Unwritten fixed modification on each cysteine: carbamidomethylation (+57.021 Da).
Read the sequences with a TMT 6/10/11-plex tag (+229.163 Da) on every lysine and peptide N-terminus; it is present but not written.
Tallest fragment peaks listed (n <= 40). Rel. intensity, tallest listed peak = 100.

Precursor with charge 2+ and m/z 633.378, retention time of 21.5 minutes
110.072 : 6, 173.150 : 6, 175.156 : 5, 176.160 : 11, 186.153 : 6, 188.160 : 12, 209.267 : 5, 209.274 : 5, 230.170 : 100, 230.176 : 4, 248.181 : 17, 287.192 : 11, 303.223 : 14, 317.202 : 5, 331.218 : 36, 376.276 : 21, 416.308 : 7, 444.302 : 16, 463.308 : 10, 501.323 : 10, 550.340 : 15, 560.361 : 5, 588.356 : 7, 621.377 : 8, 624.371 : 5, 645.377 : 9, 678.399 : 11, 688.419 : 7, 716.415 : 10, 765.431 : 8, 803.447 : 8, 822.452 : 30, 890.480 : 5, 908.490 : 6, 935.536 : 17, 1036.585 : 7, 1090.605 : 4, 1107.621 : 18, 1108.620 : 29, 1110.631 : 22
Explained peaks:
* 376.276 = y(1) +K
* 463.308 = y(2) +S
* 550.340 = y(3) +S
* 621.377 = y(4) +A
* 678.399 = y(5) +G
* 765.431 = y(6) +S
* 822.452 = y(7) +G
* 935.536 = y(8) +I
* 331.218 = b(1) +T
* 444.302 = b(2) +I
* 501.323 = b(3) +G
* 588.356 = b(4) +S
* 645.377 = b(5) +G
* 716.415 = b(6) +A
* 803.447 = b(7) +S
* 890.480 = b(8) +S
* 303.223 = a(1)
* 416.308 = a(2)
* 560.361 = a(4)
* 688.419 = a(6)
* 624.371 = prec-18^2
* 230.170 = intact tag
Ranking:
1) TIGSGASSK - 99%
PTMs: only the fixed ones
Chemical formula: C48[13C]8H98N12[15N]2O18
Cleavages seen: 8 of 8
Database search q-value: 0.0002
Organism: Homo sapiens
Observed mass: 1264.741 Da

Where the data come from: The sample was sourced from Homo sapiens. The sample: run type: fraction series; material: cells; fraction: 5. Enzyme: trypsin. Spectra were recorded on Q Exactive HF using HCD fragmentation.